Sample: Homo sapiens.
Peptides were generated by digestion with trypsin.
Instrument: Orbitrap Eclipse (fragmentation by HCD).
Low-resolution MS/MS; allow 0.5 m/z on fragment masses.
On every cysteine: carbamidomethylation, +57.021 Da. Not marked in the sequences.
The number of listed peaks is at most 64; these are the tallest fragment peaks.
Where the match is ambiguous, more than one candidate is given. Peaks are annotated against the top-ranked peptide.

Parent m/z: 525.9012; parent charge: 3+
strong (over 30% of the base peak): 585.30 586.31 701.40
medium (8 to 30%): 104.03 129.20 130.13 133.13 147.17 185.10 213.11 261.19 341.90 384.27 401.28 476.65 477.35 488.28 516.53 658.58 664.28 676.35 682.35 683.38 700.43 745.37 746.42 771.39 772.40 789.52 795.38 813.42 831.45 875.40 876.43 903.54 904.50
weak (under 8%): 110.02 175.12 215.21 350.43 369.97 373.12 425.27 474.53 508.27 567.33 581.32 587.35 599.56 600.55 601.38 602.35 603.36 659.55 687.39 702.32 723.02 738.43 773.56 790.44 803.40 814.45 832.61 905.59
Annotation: y1 at 175.12 | y3 at 401.28 | y4 at 488.28 | y5 at 585.30 | y6 at 745.37 | y12 2+ at 676.35 | b4 at 425.27 | b4 2+ at 213.11 | b7 at 700.43 | b8 at 831.45 | b13 2+ at 701.40 | y3-NH3 at 384.27 | b6-H2O at 581.32 | b7-H2O at 682.35 | b7-H2O 2+ at 341.90 | b8-H2O at 813.42 | immonium M at 104.03 | y5 13C at 586.31 | b7-H2O 13C at 683.38 | b8-H2O 13C at 814.45 | b8 13C at 832.61
Peptide call: HSSLSSTMCPSPER [99%]
Modified residues: only the fixed ones; Chemical formula: C62H102N20O24S2; Theoretical neutral mass: 1574.6817 Da; Error: +0.0 ppm; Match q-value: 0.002; Protein match: Mitochondrial tRNA methylthiotransferase CDK5RAP1 (CDK5RAP1, Q96SZ6); Termini: one end was not made by the enzyme